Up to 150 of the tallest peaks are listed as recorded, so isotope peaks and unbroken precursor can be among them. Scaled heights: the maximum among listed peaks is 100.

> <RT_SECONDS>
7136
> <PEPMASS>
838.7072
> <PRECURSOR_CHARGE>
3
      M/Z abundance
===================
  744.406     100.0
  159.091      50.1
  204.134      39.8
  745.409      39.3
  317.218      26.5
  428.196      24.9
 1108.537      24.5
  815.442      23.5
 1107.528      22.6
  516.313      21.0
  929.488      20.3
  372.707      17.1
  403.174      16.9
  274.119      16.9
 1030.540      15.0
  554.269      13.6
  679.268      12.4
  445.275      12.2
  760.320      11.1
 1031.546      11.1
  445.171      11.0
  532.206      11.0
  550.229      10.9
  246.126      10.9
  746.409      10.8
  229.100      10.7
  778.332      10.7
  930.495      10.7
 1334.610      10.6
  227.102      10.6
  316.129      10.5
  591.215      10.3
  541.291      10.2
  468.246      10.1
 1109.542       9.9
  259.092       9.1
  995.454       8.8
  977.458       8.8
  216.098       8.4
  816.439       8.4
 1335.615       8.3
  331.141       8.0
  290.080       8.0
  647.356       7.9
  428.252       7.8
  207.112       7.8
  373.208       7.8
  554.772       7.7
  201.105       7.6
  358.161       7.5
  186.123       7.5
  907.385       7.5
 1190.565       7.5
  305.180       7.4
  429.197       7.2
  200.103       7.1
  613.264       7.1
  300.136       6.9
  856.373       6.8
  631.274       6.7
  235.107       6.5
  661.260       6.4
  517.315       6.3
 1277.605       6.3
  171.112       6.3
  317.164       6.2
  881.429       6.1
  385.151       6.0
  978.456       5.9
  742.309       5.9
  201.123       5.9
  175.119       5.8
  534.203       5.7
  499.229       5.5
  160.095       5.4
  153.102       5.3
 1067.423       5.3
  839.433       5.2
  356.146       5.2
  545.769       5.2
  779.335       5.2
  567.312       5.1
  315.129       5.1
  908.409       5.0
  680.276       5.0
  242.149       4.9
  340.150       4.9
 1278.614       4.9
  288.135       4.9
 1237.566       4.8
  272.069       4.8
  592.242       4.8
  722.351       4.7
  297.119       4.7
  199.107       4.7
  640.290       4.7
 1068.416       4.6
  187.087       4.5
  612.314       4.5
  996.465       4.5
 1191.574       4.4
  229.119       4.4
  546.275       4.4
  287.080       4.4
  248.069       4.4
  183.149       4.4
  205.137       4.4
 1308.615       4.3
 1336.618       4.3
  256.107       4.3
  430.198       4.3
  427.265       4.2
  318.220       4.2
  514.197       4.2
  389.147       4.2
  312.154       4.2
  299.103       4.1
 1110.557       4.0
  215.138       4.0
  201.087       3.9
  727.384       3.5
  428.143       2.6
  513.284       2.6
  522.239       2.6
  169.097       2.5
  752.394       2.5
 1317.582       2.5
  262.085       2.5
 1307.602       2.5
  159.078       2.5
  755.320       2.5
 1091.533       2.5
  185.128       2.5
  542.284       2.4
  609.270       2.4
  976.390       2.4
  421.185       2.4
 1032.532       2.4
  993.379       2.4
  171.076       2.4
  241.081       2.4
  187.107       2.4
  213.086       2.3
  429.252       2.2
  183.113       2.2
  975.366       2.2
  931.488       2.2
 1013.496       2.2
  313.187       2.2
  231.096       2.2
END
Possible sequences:
1. FSWEEVEC(cam)LGSC(cam)TNAPMAQIGK, near certain
Mods: carbamidomethylation on C8 and carbamidomethylation on C12 | Molecular formula: C107H164N28O36S3 | Explained intensity: 69% | Neutral mass: 2513.100 Da
Fragment annotation: 744.406 y7, 159.091 W immonium, 204.134 y2, 745.409 y7 isotope, 317.218 y3, 428.196 int PMAQ, 815.442 y8, 516.313 y5, 929.488 y9, 372.707 y7(2+), 403.174 b3-18, 274.119 int SW, 1030.540 y10, 679.268 b5, 445.275 y4, 760.320 b6-18, 1031.546 y10 isotope, 445.171 int WEE, 532.206 int SWEE, 550.229 b4, 246.126 int SW-28, 746.409 y7 2nd isotope, 229.100 int PM, 778.332 b6, 930.495 y9 isotope, 1334.610 y13, 316.129 int WE, 259.092 int EE, 216.098 int TN, 816.439 y8 isotope, 1335.615 y13 isotope, 331.141 int C(cam)LG, 290.080 int EC(cam), 647.356 y6, 428.252 y4-17, 207.112 a2, 373.208 y7(2+) isotope, 201.105 int PM-28, 358.161 int EEV, 186.123 y2-18, 907.385 b7, 1190.565 y11, 429.197 int PMAQ isotope, 200.103 int AQ, 300.136 int APM, 235.107 b2, 661.260 b5-18, 517.315 y5 isotope, 1277.605 y12, 171.112 int LG, 201.123 int EV-28, 160.095 W immonium isotope, 1067.423 b8, 779.335 b6 isotope, 680.276 b5 isotope, 242.149 int QI, 340.150 int EEV-18, 1278.614 y12 isotope, 288.135 int WE-28, 272.069 int EC(cam)-18, 1191.574 y11 isotope, 229.119 int EV, 248.069 int SC(cam), 205.137 y2 isotope, 1336.618 y13 2nd isotope, 256.107 int SW-18, 430.198 int PMAQ 2nd isotope, 427.265 y4-18, 318.220 y3 isotope, 389.147 int VEC(cam), 727.384 y7-17, 169.097 int AP, 1317.582 y13-17, 262.085 int C(cam)T, 421.185 b3, 241.081 int EE-18, 187.107 y2-17, 429.252 y4-17 isotope, 1013.496 y10-17, 313.187 int AQI, 231.096 int EE-28

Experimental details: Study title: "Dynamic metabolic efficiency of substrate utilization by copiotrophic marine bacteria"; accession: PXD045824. Species in the dataset: Alteromonas macleodii and Ruegeria pomeroyi DSS-3. The sample: strain: DSS-3; material: cells; medium: acetate. Digestion: trypsin. Which instrument? Orbitrap Fusion.